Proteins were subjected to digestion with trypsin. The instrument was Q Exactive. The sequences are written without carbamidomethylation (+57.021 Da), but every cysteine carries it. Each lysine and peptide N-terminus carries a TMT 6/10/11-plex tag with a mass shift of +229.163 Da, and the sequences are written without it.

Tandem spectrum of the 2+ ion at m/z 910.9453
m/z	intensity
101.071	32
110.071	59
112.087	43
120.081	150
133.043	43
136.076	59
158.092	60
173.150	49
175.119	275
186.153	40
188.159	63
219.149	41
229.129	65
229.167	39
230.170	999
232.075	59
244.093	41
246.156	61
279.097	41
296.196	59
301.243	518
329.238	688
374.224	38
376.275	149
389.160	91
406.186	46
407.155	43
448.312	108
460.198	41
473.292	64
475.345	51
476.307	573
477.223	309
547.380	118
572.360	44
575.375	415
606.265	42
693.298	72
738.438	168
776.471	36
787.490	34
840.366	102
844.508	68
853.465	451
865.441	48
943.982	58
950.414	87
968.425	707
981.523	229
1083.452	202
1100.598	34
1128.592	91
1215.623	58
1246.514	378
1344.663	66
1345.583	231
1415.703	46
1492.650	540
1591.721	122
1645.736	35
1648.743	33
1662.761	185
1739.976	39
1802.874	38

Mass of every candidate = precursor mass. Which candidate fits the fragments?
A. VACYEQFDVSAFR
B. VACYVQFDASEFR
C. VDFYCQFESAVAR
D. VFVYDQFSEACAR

Answer: D

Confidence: confident
Peak assignments:
101.071,imm. Q
112.087,imm. R-NH3
120.081,imm. F
133.043,imm. C(cam)
136.076,imm. Y
158.092,y1-NH3
175.119,y1
229.129,y2-NH3
230.170,intact tag
232.075,internal-AC
244.093,internal-DQ
246.156,y2
279.097,internal-YD
301.243,a1
329.238,b1
389.160,y3-NH3
406.186,y3
407.155,internal-YDQ
448.312,a2
460.198,y4-NH3
476.307,b2
477.223,y4
547.380,a3
575.375,b3
606.265,y5
693.298,y6
738.438,b4
840.366,y7
853.465,b5
950.414,y8-H2O
968.425,y8
981.523,b6
1083.452,y9
1100.598,a7
1128.592,b7
1215.623,b8
1246.514,y10
1344.663,b9
1345.583,y11
1415.703,b10
1492.650,y12